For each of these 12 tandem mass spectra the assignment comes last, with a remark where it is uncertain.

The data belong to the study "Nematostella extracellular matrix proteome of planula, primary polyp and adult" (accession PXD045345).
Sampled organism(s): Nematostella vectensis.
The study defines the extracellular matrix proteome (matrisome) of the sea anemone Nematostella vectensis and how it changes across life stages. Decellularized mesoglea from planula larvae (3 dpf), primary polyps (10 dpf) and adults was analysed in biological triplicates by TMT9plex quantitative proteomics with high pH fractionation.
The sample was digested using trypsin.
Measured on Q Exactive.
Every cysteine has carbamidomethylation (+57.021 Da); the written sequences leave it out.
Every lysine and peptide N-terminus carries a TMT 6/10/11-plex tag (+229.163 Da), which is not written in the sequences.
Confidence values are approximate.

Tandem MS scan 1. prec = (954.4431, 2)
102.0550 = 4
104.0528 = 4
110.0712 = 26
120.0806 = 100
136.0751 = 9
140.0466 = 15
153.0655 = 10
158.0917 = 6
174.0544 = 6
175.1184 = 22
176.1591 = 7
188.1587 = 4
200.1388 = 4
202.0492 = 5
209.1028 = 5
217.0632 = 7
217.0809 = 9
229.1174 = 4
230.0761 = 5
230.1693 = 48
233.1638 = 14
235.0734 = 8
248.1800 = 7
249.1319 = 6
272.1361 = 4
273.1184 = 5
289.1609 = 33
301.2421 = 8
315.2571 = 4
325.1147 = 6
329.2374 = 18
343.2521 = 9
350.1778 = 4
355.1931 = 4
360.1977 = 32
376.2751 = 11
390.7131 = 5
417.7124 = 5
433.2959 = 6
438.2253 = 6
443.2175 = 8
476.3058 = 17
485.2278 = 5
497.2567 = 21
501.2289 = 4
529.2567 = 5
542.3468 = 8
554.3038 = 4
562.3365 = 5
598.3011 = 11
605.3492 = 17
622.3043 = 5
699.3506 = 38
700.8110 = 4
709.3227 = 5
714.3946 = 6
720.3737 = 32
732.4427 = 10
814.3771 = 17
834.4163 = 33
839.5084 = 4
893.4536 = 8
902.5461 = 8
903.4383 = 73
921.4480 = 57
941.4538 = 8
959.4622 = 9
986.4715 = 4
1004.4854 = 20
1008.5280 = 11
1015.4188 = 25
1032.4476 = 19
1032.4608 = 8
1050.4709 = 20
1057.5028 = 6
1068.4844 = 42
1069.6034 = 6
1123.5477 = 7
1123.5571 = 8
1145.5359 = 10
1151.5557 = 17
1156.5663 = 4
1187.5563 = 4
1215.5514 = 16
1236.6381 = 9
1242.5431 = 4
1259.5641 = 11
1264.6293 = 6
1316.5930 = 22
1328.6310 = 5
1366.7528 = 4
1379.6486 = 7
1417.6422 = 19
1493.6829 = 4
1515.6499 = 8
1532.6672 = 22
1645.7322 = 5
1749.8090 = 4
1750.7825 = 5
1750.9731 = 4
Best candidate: unassigned
Precursor neutral mass: 1906.872 Da

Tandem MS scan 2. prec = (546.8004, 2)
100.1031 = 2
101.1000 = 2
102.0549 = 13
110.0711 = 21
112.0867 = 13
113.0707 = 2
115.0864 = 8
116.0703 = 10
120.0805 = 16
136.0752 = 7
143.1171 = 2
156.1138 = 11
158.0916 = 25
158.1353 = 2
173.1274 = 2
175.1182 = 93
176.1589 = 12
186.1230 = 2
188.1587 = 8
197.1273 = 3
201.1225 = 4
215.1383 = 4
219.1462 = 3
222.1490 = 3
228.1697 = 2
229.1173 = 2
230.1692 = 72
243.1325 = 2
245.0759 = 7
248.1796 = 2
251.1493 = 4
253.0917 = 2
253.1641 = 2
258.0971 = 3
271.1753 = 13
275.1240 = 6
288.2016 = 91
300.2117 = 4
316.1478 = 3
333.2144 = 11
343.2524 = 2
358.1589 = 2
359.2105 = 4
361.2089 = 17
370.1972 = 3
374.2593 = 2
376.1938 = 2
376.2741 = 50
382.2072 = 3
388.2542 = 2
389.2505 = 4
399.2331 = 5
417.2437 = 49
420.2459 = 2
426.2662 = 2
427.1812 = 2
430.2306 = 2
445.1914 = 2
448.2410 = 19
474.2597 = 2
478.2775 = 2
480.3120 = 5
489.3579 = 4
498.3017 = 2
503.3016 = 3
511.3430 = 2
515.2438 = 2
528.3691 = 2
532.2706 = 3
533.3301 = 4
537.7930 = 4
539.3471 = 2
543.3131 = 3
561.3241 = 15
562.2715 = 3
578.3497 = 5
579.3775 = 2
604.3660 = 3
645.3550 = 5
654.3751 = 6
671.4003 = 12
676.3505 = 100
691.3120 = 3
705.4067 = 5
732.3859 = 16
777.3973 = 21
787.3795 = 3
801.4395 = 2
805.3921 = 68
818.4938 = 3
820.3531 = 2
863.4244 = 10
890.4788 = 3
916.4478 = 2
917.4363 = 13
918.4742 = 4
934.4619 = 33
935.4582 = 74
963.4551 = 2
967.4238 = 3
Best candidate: SMIDELR [weak, 45%]; alternatively MSIDELR [very weak, 30%]
Two adjacent residues could be the other way round.
Precursor neutral mass: 1091.586 Da
Annotated peaks, assuming the first: 676.3505: b4 | 175.1182: y1 | 288.2016: y2 | 230.1692: whole tag | 805.3921: b5 | 417.2437: y3 | 158.0916: y1-NH3 | 777.3973: a5 | 448.2410: b2 | 561.3241: b3 | 102.0549: E immonium | 271.1753: y2-NH3 | 112.0867: R-NH3 immonium | 245.0759: DE internal | 645.3550: y5 | 399.2331: y3-H2O | 537.7930: precursor-H2O++ | 533.3301: a3 | 918.4742: b6 | 215.1383: EL-CO internal | 201.1225: ID-CO internal | 532.2706: y4 | 890.4788: a6 | 543.3131: b3-H2O | 787.3795: b5-H2O | 515.2438: y4-NH3 | 358.1589: IDE internal | 420.2459: a2 | 243.1325: EL internal | 430.2306: b2-H2O | 229.1173: ID internal

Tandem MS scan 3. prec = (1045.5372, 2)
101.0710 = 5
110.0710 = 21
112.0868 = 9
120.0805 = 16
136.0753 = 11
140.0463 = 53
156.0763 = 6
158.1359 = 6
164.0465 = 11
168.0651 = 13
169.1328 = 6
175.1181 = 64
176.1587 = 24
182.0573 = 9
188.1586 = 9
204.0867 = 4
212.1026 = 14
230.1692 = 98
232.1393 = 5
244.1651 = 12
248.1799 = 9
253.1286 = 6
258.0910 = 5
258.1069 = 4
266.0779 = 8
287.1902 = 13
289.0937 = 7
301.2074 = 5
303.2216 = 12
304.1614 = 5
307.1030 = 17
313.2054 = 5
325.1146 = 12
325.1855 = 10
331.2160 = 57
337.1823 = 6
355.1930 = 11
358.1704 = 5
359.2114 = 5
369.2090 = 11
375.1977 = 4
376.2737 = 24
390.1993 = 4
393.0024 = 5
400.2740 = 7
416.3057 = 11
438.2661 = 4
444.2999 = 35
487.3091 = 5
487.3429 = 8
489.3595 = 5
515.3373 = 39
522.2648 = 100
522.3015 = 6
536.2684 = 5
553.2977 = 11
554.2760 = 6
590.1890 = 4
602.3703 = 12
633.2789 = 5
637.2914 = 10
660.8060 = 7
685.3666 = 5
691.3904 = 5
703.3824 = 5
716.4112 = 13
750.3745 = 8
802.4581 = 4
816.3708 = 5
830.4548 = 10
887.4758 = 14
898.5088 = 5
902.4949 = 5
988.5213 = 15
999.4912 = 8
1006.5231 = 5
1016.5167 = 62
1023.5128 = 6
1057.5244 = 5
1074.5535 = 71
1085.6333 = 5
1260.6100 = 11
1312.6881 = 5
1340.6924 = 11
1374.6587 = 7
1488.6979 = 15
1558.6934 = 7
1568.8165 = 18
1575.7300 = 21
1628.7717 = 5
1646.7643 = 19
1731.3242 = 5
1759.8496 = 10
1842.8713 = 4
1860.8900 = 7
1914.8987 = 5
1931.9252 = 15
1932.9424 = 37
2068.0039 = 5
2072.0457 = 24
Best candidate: no peptide assigned
Precursor neutral mass: 2089.060 Da

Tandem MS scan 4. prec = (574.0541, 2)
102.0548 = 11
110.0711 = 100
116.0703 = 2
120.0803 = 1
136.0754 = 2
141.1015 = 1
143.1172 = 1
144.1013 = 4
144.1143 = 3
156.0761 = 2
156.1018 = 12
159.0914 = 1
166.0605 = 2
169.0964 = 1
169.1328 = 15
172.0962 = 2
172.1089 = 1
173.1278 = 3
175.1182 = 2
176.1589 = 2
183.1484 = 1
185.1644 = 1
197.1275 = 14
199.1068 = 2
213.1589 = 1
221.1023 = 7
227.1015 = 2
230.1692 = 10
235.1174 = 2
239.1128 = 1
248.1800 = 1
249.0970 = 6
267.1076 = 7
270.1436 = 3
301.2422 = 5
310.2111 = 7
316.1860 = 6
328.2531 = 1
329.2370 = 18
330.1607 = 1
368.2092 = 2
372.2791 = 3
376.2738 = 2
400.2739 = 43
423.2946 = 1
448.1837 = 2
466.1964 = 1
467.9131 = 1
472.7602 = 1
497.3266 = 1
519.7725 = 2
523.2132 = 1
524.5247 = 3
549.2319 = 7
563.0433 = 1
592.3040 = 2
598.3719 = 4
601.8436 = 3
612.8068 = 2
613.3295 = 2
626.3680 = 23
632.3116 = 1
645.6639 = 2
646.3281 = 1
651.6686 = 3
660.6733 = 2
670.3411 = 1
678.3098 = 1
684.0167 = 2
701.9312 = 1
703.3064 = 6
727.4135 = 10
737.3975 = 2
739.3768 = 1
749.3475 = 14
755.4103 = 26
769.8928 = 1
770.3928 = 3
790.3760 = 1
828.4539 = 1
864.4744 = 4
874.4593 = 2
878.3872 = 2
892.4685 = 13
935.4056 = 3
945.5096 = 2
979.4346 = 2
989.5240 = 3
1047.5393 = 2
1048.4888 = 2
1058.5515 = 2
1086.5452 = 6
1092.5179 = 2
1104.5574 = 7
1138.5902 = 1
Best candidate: unidentified
Precursor neutral mass: 1146.094 Da

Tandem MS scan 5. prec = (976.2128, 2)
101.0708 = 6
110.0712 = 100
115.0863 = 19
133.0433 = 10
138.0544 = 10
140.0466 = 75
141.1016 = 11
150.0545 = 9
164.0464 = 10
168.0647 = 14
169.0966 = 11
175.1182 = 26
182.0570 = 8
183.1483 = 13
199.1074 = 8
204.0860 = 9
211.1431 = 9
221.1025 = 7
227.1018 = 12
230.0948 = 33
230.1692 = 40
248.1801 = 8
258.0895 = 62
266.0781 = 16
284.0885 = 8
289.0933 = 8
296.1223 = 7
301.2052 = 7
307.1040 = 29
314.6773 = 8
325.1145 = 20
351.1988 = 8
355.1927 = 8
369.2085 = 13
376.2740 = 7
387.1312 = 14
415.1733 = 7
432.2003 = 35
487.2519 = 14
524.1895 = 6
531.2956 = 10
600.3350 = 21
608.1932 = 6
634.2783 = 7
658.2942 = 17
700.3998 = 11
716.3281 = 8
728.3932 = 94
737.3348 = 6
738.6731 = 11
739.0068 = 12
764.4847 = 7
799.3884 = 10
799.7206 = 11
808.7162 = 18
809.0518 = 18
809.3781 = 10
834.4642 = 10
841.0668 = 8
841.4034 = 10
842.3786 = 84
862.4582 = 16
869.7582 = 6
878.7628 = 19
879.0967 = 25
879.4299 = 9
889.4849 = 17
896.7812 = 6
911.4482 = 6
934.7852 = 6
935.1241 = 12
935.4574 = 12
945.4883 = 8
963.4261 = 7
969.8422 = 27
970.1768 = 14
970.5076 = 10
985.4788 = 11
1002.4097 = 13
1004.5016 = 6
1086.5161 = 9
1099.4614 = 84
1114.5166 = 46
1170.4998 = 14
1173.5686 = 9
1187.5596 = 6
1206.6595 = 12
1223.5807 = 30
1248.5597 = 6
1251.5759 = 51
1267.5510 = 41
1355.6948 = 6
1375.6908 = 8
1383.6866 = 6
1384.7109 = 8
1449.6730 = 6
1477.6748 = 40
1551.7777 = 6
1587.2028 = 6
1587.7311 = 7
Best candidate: no peptide assigned
Precursor neutral mass: 1950.411 Da

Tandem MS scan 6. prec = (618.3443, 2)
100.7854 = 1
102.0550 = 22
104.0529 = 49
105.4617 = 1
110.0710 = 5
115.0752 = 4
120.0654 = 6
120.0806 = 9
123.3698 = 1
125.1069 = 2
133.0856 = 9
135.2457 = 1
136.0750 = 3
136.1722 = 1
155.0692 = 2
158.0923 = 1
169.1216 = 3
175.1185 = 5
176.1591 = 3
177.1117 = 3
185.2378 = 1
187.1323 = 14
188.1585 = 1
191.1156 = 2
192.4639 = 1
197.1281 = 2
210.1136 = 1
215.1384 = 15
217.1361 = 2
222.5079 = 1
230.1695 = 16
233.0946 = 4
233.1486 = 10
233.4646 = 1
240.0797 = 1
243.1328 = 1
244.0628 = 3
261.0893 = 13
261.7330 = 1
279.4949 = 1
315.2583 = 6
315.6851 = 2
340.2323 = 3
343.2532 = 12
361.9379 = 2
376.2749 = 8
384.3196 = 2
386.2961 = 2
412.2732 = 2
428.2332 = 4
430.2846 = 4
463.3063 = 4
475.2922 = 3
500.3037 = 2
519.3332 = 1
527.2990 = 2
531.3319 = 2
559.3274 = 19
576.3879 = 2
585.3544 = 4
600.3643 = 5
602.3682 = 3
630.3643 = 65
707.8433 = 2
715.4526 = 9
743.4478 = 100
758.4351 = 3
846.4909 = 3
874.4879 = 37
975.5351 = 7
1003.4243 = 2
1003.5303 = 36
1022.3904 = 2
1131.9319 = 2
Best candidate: ISEALMEIT [strong, 95%]
Mods: only the fixed ones
Theoretical neutral mass: 1234.6682 Da
Protein's organism: Nematostella vectensis
Precursor neutral mass: 1234.674 Da
Order taken from the database: none
Annotated peaks: 743.4478: b5 | 630.3643: b4 | 104.0529: M immonium | 874.4879: b6 | 1003.5303: b7 | 102.0550: y1-H2O | 559.3274: b3 | 230.1695: whole tag | 215.1384: y2-H2O | 261.0893: ME internal | 343.2532: b1 | 233.1486: y2 | 715.4526: a5 | 975.5351: a7 | 120.0654: y1 | 315.2583: a1 | 430.2846: b2 | 233.0946: ME-CO internal | 602.3682: a4 | 846.4909: a6 | 531.3319: a3 | 412.2732: b2-H2O | 243.1328: EI internal

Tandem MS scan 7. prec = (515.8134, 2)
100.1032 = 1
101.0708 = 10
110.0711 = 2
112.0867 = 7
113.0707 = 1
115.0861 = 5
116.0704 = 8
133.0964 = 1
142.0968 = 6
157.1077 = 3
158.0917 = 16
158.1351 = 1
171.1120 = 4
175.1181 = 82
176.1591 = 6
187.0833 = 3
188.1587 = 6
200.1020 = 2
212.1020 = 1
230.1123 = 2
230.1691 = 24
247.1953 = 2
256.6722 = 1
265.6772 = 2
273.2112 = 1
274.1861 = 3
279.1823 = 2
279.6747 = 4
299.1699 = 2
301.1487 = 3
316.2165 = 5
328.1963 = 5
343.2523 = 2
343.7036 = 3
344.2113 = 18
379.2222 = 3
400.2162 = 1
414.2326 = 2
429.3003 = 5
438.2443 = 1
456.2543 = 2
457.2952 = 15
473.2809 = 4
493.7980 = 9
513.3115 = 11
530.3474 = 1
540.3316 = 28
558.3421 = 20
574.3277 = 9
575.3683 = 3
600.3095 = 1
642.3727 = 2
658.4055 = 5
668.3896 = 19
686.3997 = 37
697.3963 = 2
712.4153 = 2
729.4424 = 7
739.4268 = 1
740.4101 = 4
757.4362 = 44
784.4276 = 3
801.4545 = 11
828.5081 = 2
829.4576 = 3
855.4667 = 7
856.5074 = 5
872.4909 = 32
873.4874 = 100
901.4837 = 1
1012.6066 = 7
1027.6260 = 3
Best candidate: NLTQAVR [strong, 85%]
Mods: only the fixed ones
Theoretical neutral mass: 1029.6134 Da
Protein's organism: Nematostella vectensis
Precursor neutral mass: 1029.612 Da
Order taken from the database: none
Annotated peaks: 175.1181: y1 | 757.4362: b5 | 686.3997: b4 | 540.3316: b3-H2O | 230.1691: whole tag | 558.3421: b3 | 668.3896: b4-H2O | 344.2113: b1 | 158.0917: y1-NH3 | 457.2952: b2 | 101.0708: Q immonium | 574.3277: y5 | 112.0867: R-NH3 immonium | 729.4424: a5 | 316.2165: a1 | 429.3003: a2 | 328.1963: y3-NH3 | 658.4055: a4 | 856.5074: b6 | 740.4101: b5-NH3 | 473.2809: y4 | 171.1120: AV internal | 274.1861: y2 | 301.1487: TQA internal | 157.1077: y1-H2O | 230.1123: TQ internal | 456.2543: y4-NH3 | 828.5081: a6 | 299.1699: QAV internal | 200.1020: QA internal | 414.2326: LTQA internal | 212.1020: TQ-H2O internal | 739.4268: b5-H2O | 400.2162: TQAV internal | 530.3474: a3

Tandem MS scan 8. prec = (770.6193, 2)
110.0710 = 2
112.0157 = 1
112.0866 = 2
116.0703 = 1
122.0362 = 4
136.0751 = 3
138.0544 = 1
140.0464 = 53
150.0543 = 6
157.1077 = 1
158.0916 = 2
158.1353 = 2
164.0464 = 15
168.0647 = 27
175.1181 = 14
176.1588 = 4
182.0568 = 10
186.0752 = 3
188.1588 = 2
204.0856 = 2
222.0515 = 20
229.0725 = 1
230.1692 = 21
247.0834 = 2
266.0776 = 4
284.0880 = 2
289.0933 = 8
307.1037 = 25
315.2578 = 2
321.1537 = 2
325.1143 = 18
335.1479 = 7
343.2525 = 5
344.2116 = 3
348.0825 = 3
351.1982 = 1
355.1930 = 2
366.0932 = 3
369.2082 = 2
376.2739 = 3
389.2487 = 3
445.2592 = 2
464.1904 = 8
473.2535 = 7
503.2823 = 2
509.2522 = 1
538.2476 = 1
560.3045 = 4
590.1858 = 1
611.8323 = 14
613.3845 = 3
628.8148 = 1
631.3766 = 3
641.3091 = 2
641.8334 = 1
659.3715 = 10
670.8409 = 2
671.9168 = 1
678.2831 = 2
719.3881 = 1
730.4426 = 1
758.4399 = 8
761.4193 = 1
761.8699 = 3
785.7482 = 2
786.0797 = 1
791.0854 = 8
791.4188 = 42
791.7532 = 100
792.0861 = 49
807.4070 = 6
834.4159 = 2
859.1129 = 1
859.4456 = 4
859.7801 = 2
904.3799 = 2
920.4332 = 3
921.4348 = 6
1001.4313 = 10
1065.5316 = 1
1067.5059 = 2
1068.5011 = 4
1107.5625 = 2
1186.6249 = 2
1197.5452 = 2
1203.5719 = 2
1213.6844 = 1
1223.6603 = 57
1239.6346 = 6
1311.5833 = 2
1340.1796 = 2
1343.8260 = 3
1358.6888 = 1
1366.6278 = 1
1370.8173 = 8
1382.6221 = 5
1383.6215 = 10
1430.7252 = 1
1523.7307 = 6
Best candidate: none found
Precursor neutral mass: 1539.224 Da

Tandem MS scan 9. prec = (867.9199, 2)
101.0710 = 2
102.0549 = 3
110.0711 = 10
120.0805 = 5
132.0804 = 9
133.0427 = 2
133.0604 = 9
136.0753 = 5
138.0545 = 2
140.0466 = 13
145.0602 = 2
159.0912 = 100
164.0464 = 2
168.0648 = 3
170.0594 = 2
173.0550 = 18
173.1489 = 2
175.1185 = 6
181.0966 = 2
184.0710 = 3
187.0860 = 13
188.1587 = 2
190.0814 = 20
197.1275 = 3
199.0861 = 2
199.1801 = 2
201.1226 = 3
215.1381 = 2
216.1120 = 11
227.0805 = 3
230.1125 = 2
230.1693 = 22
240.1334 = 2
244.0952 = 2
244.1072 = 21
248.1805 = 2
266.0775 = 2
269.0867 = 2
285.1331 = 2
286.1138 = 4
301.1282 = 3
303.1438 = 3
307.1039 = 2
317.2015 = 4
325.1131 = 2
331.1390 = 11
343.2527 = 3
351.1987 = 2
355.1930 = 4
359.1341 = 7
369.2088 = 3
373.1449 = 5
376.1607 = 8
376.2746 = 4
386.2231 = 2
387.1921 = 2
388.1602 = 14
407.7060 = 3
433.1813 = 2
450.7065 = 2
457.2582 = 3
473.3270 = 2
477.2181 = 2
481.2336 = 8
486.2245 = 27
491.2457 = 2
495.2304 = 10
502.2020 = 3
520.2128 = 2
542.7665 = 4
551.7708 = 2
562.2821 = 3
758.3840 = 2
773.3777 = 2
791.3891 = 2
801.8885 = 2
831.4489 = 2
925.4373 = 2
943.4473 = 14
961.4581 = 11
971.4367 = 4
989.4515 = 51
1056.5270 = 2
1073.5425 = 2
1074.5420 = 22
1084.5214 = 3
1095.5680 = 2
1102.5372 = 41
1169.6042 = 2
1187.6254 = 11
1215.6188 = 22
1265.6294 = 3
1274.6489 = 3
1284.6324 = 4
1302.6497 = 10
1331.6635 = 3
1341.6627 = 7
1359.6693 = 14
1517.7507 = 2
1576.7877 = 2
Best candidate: none found
Precursor neutral mass: 1733.825 Da

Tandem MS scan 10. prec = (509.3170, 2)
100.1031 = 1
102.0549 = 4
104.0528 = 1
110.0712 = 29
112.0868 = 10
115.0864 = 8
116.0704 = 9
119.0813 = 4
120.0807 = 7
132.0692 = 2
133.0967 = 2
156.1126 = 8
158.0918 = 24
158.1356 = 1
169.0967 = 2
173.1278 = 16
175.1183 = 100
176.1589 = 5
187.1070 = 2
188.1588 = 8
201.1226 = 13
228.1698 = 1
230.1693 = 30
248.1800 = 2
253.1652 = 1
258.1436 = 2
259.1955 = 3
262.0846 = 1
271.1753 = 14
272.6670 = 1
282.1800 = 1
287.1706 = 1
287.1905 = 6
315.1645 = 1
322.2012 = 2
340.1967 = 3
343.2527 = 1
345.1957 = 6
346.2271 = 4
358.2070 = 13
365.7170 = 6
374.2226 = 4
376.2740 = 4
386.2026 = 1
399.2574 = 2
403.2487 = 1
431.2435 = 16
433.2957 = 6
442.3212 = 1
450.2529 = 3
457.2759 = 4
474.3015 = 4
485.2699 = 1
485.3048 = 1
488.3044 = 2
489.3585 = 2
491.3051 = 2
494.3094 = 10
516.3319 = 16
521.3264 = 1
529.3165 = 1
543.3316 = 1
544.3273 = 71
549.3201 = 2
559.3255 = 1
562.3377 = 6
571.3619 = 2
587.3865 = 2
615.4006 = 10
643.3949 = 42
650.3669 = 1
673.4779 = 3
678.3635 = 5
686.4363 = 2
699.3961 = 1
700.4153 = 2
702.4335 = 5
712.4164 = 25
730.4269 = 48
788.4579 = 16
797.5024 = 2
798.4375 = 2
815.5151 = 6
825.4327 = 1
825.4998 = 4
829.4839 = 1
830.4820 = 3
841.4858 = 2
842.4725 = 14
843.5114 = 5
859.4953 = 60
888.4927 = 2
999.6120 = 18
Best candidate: GSGLVSLR [strong, 90%]
Mods: only the fixed ones
Theoretical neutral mass: 1016.6181 Da
Protein's organism: Nematostella vectensis
Precursor neutral mass: 1016.619 Da
Order taken from the database: none
Annotated peaks: 175.1183: y1 | 544.3273: b4 | 730.4269: b6 | 643.3949: b5 | 230.1693: whole tag | 712.4164: b6-H2O | 158.0918: y1-NH3 | 431.2435: b3 | 516.3319: a4 | 173.1278: SL-CO internal | 271.1753: y2-NH3 | 201.1226: SL internal | 358.2070: y3-NH3 | 112.0868: R-NH3 immonium | 615.4006: a5 | 287.1905: b1 | 815.5151: a7 | 843.5114: b7 | 702.4335: a6 | 374.2226: b2 | 457.2759: y4-NH3 | 474.3015: y4 | 825.4998: b7-H2O | 346.2271: a2 | 259.1955: a1 | 587.3865: y5 | 258.1436: SGL internal | 169.0967: VS-H2O internal | 187.1070: VS internal | 403.2487: a3

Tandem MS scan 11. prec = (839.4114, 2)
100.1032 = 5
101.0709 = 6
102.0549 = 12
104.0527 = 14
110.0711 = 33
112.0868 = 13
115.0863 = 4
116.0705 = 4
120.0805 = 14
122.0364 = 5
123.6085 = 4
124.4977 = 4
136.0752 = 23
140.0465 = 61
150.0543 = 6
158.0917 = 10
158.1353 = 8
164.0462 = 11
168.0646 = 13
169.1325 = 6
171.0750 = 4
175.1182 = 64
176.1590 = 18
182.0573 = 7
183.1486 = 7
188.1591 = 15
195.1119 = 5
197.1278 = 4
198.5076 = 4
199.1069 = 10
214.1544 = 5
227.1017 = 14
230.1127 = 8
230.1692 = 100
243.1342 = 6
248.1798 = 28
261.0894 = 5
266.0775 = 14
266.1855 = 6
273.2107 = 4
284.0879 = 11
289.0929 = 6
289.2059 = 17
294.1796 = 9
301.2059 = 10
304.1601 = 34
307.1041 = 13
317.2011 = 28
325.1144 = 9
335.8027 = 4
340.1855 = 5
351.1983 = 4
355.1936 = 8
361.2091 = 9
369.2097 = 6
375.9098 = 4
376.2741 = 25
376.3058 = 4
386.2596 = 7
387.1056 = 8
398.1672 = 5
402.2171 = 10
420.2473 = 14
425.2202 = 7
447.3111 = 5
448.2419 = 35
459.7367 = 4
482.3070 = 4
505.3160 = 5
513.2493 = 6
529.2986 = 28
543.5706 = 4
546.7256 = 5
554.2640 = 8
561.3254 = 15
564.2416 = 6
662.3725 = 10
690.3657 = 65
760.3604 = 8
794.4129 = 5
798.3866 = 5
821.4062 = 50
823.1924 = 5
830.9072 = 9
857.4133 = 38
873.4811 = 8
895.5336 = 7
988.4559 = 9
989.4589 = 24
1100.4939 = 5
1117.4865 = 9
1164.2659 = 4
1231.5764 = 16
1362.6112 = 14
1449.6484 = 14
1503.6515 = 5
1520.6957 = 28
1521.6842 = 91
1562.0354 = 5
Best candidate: SMLEMPPVMEER [strong, 95%]
Mods: only the fixed ones
Theoretical neutral mass: 1676.8139 Da
Protein's organism: Nematostella vectensis
Precursor neutral mass: 1676.808 Da
Order taken from the database: P7-V8, M9-E10
Annotated peaks: 230.1692: whole tag | 690.3657: b4 | 175.1182: y1 | 821.4062: b5 | 857.4133: y7 | 448.2419: b2 | 304.1601: y2 | 317.2011: b1 | 289.2059: a1 | 561.3254: b3 | 420.2473: a2 | 104.0527: M immonium | 112.0868: R-NH3 immonium | 102.0549: E immonium | 662.3725: a4 | 158.0917: y1-NH3 | 988.4559: y8 | 1117.4865: y9 | 294.1796: PPV internal | 760.3604: y6 | 554.2640: PPVME internal | 425.2202: MPPV internal | 564.2416: y4

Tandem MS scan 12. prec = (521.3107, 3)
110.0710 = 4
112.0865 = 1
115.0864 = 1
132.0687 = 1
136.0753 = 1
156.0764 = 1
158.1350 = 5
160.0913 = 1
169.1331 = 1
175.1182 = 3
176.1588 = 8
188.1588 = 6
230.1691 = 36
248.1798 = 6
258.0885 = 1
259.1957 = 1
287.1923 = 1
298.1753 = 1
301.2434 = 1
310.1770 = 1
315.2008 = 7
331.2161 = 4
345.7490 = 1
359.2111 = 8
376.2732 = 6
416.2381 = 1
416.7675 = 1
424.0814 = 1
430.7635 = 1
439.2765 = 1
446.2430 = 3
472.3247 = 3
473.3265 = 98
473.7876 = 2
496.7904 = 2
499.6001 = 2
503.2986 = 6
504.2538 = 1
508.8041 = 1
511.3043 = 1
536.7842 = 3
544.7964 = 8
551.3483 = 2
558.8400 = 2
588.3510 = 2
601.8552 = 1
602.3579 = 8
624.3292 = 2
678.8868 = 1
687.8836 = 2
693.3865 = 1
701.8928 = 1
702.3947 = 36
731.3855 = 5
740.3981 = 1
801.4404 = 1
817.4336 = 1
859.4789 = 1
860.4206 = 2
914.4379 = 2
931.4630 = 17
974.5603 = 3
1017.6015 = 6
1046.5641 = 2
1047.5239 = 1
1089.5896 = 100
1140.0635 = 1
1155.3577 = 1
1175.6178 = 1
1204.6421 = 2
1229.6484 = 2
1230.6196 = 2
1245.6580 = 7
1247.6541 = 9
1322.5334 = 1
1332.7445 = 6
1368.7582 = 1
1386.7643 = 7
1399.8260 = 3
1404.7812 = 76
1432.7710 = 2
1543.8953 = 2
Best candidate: ESGKNDPK [moderate, 80%]
Precursor neutral mass: 1560.910 Da
Annotated peaks: 1089.5896: b6 | 473.3265: y2 | 230.1691: whole tag | 702.3947: y4 | 359.2111: b1 | 602.3579: y7++ | 376.2732: y1 | 331.2161: a1 | 446.2430: b2 | 536.7842: b6-NH3++ | 974.5603: b5 | 558.8400: y6++ | 588.3510: y3 | 430.7635: b4++